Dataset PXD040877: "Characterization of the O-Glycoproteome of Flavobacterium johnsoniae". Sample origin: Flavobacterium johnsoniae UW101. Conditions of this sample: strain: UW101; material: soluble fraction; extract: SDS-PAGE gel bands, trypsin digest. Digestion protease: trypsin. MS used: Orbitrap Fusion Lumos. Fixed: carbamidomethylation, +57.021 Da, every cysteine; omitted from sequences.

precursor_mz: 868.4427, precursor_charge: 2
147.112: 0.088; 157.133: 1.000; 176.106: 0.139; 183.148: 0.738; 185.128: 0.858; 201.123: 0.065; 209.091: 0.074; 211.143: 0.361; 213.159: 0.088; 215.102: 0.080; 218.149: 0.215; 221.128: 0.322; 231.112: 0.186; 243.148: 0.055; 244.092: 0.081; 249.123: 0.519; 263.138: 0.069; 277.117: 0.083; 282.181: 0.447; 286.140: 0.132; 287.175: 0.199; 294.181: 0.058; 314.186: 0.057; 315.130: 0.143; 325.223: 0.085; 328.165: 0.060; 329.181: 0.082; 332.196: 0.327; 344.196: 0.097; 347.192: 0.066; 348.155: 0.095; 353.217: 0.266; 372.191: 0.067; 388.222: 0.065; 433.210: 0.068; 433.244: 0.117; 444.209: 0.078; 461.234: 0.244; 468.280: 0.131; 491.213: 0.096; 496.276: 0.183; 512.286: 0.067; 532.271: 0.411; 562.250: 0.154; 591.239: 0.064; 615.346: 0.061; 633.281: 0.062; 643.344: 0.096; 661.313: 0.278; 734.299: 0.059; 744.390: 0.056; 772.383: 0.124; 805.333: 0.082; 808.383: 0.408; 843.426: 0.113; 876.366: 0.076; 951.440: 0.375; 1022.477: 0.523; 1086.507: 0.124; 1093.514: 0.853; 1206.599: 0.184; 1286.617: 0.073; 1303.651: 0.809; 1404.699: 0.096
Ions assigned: 147.112 y1; 218.149 y2; 347.192 y3; 461.234 y4; 532.271 y5; 661.313 y6; 808.383 y7; 951.440 y8; 1022.477 y9; 1093.514 y10; 1206.599 y11; 1303.651 y12; 1404.699 y13; 185.128 b2; 332.196 b3; 433.244 b4; 201.123 y2-NH3; 329.181 y3-H2O; 444.209 y4-NH3; 1286.617 y12-NH3; 314.186 b3-H2O; 512.286 b5-H2O; 157.133 a2; 183.148 internal PI-CO; 211.143 internal PI; 215.102 internal AE[+14.0157]; 221.128 internal FT-CO; 231.112 internal FT-H2O; 244.092 internal NE; 249.123 internal FT; 277.117 internal FE; 282.181 internal PIA; 286.140 internal AAE[+14.0157]; 315.130 internal EAN; 348.155 internal FEA; 353.217 internal PIAA; 433.210 internal AAE[+14.0157]F; 491.213 internal AE[+14.0157]FE; 496.276 internal PIAAE[+14.0157]; 643.344 internal PIAAE[+14.0157]F
Candidates, best first:
  AIFTPIAAE[+14.0157]FEANEAK: 90%
Mods: methylation on E9; Chemical formula: C80H122N18O25; Precursor mass error: -6.9 ppm; Backbone bonds with an ion: 14 of 15; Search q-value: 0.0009; Organism: Flavobacterium johnsoniae; Measured neutral mass: 1734.871 Da; Residues whose order the peaks leave open: A1-I2